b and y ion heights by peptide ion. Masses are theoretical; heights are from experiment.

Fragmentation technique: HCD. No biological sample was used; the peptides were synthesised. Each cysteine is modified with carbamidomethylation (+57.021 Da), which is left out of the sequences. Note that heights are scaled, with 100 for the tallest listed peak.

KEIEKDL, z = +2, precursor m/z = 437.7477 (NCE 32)
132.102	50	y(1)
247.129	50	y(2)
258.145	50	b(2)
371.229	37	b(3)
372.200	40	b(6)^2+
375.224	100	y(3)
500.271	40	b(4)
504.266	67	y(4)
617.350	53	y(5)
628.366	30	b(5)
743.393	13	b(6)
746.393	53	y(6)

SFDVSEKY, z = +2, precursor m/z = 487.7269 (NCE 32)
182.081	21	y(1)
235.108	55	b(2)
310.176	69	y(2)
350.135	63	b(3)
439.219	13	y(3)
449.203	3	b(4)
526.251	53	y(4)
536.235	2	b(5)
625.319	35	y(5)
740.346	100	y(6)
887.415	4	y(7)

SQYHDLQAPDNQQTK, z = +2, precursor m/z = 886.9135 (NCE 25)
216.098	14	b(2)
516.220	29	b(4)
618.321	29	y(5)
631.247	29	b(5)
697.837	57	y(12)^2+
744.331	43	b(6)
779.368	57	y(13)^2+
830.400	100	y(7)
872.390	57	b(7)
901.437	71	y(8)
943.427	100	b(8)
1029.496	29	y(9)
1142.580	29	y(10)
1155.506	29	b(10)
1257.607	29	y(11)